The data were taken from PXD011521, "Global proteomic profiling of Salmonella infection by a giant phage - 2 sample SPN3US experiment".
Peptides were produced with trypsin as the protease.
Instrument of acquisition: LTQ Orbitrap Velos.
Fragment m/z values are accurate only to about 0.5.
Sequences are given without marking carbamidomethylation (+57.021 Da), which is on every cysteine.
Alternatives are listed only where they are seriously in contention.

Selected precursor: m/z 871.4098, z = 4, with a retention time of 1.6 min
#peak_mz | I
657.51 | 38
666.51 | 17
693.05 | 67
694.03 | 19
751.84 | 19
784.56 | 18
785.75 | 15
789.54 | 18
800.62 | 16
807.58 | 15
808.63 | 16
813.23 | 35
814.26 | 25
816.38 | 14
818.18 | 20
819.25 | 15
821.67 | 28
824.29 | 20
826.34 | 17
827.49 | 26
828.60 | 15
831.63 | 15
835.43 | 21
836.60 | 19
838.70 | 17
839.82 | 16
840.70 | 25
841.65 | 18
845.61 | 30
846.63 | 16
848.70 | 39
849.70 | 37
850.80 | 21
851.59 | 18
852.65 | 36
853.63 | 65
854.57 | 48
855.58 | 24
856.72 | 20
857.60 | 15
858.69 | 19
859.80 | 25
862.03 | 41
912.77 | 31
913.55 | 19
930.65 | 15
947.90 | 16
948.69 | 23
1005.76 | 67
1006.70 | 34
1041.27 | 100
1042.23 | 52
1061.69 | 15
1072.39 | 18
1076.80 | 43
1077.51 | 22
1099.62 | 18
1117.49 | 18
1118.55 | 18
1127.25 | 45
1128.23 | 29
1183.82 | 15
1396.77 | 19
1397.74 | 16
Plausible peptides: {"YSYDM[Oxidation]LGEAALTAADAQAYM[Oxidation]VSYQQAIHAIGK": 0.90}
Modifications: oxidation on M5 and oxidation on M20 | Chemical formula: C153H232N38O51S2 | Bonds covered: 8 of 31 | Neutral mass: 3481.610 Da | Order not fixed by the main ion series: Y1-A10, A18-K32
Peak assignments: y23^3 or y14^2 (813.23), y15^2 (848.70), y16^2 (912.77), y17^2 (947.90), y18^2 (1005.76), y19^2 (1041.27), y20^2 (1076.80), b10 (1117.49), y21^2 (1127.25), y22^2 (1183.82)